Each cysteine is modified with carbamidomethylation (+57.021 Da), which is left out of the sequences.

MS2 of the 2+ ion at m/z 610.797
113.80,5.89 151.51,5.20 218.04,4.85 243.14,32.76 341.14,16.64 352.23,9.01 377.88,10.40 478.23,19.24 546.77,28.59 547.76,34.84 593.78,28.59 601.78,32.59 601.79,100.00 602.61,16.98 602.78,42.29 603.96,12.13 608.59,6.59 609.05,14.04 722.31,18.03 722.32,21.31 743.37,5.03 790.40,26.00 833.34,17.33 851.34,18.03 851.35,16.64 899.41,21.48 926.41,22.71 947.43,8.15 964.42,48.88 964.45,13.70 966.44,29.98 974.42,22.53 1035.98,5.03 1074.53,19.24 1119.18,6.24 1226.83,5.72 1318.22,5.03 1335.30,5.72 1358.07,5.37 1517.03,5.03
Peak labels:
y4	478.23
y6 +ED	722.31
y7 +E	851.34
y8 +L	964.42
y9^2 +K	546.77
b6	743.37
y7-18	833.34
y9-18	1074.53
b3-18	352.23
b8-17	926.41
parent-18^2	601.79
Interpretation: QKLEEDAEMK
Match confidence: 99%
Modifications: none
Chemical formula: C50H85N13O20S
Theoretical neutral mass: 1219.5755 Da
Intensity explained: 40%
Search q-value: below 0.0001
Taxon: Homo sapiens

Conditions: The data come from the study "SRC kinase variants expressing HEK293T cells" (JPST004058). Sample: Homo sapiens. Recorded for this sample: strain: HEK293T; material: cell lysate; extract: TiO2 phosphopeptide enrichment. Digestion was done with trypsin.